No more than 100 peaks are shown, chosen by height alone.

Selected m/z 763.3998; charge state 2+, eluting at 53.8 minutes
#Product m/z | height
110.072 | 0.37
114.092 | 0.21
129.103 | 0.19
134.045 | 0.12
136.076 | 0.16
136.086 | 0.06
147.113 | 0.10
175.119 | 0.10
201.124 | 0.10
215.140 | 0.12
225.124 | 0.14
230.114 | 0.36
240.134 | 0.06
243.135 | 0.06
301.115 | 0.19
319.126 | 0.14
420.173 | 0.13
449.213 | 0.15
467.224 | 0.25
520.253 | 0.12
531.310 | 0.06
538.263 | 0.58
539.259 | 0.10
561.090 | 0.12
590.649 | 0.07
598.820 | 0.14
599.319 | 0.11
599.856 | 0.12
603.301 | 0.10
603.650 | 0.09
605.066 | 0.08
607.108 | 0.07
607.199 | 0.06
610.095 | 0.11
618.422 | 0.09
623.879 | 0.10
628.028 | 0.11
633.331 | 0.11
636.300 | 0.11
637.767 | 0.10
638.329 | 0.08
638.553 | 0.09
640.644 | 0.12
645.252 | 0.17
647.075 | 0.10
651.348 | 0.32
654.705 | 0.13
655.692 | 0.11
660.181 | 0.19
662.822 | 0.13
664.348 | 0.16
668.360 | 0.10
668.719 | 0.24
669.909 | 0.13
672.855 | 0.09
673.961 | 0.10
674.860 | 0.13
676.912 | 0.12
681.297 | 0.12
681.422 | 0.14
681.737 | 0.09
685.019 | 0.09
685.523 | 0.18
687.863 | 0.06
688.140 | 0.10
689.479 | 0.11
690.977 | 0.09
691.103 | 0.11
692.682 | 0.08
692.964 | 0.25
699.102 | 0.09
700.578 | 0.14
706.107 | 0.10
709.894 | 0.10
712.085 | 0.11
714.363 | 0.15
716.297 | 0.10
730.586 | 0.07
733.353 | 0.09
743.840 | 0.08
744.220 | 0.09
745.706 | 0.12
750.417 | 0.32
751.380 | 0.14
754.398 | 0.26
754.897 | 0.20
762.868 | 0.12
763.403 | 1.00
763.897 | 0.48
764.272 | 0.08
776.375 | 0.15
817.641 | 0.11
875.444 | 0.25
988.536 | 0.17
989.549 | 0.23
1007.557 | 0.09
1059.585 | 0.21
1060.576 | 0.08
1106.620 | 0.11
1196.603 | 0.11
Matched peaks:
110.072  imm(H)
114.092  a1
134.045  y1
215.140  a2
225.124  b2-H2O
243.135  b2
301.115  y3-H2O
319.126  y3
420.173  y4
449.213  b4-H2O
467.224  b4
520.253  b5-H2O
538.263  b5
598.820  y11++
599.319  y11++ isotope
633.331  b6-H2O
651.348  b6
668.360  b12++
750.417  b7
754.398  precursor-H2O++
754.897  precursor-H2O++ isotope
763.403  precursor++
776.375  y7
875.444  y8
988.536  y9
989.549  b9-H2O
1007.557  b9
1059.585  y10
1106.620  b10
Candidate peptides:
1. [Acetyl]-VTSHAIVKEVTQGD	0.90
Molecular formula: C65H108N18O24
Theoretical neutral mass: 1524.7784 Da
Cleavages seen: 11 of 13
Source protein: Neurofilament medium polypeptide (Nefm, P08553)
Protein's organism: Mus musculus

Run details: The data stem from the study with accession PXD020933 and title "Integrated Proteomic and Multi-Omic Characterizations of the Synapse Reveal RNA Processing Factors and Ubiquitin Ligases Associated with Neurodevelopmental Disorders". The study's record names Homo sapiens and Mus musculus. PSD fractionation (sucrose/Triton/deoxycholate) or antibody immunoprecipitation from cortex lysate; SDS-PAGE, gel slices trypsin-digested, peptides extracted, stage-tip desalting; nanoLC (EASY-nLC1200) on Q Exactive Plus Orbitrap. Cleaved with trypsin. Fragmentation | HCD.